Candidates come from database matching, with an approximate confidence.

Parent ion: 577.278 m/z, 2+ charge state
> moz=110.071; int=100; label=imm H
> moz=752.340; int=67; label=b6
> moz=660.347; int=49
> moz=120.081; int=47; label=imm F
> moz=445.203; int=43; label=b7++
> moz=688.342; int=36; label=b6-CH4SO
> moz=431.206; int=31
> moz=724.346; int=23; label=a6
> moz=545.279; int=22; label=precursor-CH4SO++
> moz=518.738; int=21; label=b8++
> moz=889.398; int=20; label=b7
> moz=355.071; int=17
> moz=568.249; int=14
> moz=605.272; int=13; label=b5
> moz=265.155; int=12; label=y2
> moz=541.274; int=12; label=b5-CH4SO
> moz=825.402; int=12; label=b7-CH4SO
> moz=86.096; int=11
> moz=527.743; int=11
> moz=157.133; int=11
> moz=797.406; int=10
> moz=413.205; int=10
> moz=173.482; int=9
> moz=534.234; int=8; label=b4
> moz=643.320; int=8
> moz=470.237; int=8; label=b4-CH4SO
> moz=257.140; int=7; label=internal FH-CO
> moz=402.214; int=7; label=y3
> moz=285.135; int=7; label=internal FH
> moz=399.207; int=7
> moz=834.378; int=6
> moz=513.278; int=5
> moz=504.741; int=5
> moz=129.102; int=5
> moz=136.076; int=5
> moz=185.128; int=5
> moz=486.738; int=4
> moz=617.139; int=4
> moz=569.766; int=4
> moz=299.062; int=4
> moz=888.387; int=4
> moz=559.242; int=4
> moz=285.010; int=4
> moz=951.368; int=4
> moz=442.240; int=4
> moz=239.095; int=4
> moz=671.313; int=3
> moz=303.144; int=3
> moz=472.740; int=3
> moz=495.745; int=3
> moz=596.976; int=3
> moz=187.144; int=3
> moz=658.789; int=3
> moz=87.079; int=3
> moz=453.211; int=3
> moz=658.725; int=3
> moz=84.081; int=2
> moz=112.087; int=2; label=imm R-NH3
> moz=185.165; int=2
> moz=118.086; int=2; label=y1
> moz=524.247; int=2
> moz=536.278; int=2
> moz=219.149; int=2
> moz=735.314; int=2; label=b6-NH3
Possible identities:
  RTM(+15.99)EAFHFV 99%
Elemental formula: C52H76N14O14S
Monoisotopic mass: 1152.5386 Da
Intensity explained: 61%
Bonds covered: 5 of 8
Source protein: Ubiquitin carboxyl-terminal hydrolase BAP1 (BAP1, Q92560)
Species: Homo sapiens
Neutral mass: 1152.541 Da
Order taken from the database: R1-E4

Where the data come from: Species: Homo sapiens. The peptides went into the measurement without being digested by a protease. Instrument = Orbitrap Fusion; fragmentation = HCD.